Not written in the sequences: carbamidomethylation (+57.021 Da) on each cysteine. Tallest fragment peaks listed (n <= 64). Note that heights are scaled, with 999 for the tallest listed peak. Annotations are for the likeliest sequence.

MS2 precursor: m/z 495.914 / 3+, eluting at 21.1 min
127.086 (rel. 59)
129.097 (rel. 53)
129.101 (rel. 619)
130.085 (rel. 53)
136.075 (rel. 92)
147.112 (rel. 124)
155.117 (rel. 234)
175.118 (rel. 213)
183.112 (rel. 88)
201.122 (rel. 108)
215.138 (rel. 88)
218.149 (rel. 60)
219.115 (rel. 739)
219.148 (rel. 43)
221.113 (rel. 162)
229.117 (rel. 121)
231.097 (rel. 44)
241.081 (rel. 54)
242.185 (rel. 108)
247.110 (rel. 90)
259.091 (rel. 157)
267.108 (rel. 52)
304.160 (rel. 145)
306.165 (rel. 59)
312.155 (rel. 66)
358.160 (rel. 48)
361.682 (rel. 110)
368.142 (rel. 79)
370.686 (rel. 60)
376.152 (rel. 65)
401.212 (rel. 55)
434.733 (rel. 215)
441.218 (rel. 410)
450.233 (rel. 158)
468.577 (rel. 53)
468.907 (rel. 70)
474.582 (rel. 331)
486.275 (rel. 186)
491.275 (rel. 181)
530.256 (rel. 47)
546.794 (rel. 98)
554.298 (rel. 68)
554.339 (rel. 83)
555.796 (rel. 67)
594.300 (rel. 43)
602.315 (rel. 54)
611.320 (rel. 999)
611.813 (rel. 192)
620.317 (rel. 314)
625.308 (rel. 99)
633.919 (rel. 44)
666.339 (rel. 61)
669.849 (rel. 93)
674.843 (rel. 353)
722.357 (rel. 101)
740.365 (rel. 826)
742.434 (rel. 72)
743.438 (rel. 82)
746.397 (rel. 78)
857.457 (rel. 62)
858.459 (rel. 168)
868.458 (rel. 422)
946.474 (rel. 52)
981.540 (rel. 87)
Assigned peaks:
175.118,y(1)
304.160,y(2)
441.218,y(3)
221.113,y(3)++
554.298,y(4)
611.320,y(5)
306.165,y(5)++
740.365,y(6)
370.686,y(6)++
868.458,y(7)
434.733,y(7)++
981.540,y(8)
491.275,y(8)++
555.796,y(9)++
620.317,y(10)++
669.849,y(11)++
247.110,b(2)
376.152,b(3)
594.300,y(5)-NH3
722.357,y(6)-H2O
361.682,y(6)-H2O++
546.794,y(9)-H2O++
183.112,b(2)-CH4SO
312.155,b(3)-CH4SO
219.115,a(2)
474.582,p-CH4SO+++
201.122,VE-CO internal
229.117,VE internal
231.097,EE-CO internal
241.081,EE-H2O internal
242.185,IK internal
259.091,EE internal
267.108,HE internal
358.160,VEE internal
Leading candidate: M(+15.99)VEEIKEGIHER (confidence 99%)
Share of listed intensity explained: 66%
Backbone bonds with an ion: 11 of 11
Protein match: Peptidase family C56-like protein (Fjoh_4290, A5FBX1)
Protein positions: 168-179
Measured neutral mass: 1484.720 Da

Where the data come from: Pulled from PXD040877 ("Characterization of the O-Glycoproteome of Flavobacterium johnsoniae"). The sample material stems from Flavobacterium johnsoniae UW101. Sample conditions: strain: UW101; material: soluble fraction; extract: SDS-PAGE gel bands, trypsin digest. Cleaved with trypsin. Data acquired on Orbitrap Fusion Lumos.